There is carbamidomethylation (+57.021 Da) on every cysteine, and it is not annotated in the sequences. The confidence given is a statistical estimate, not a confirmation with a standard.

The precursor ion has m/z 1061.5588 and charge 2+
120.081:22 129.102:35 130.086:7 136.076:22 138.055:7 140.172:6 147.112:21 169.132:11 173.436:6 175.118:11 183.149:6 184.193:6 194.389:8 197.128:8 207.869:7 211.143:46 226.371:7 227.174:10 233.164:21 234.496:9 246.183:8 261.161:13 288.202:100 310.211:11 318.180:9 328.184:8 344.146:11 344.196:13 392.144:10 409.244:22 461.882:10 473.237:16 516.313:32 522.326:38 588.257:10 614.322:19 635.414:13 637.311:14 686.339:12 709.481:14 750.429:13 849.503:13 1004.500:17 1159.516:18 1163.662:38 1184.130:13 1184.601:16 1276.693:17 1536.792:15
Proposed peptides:
* IPVFEDEQSNIVDILYVK via the M+1 peak (probable, 90%)
Molecular formula: C98H153N21O31; Calculated mass: 2120.1041 Da; Stretches of unproven order: F4-Q8, S9-N10
Marked peaks: 120.08 F immonium; 129.10 y1-H2O; 130.09 y1-NH3; 136.08 Y immonium; 147.11 y1; 183.15 a2; 211.14 b2; 246.18 y2; 310.21 b3; 328.18 internal-IVD; 344.20 internal-PVF; 392.14 internal-FED; 409.24 y3; 473.24 internal-PVFE; 522.33 y4; 635.41 y5; 750.43 y6; 849.50 y7; 1004.50 y17^2+; 1159.52 b10; 1163.66 y10

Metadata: Taxon: Homo sapiens. Enzyme: trypsin. Method used for fragmentation: HCD.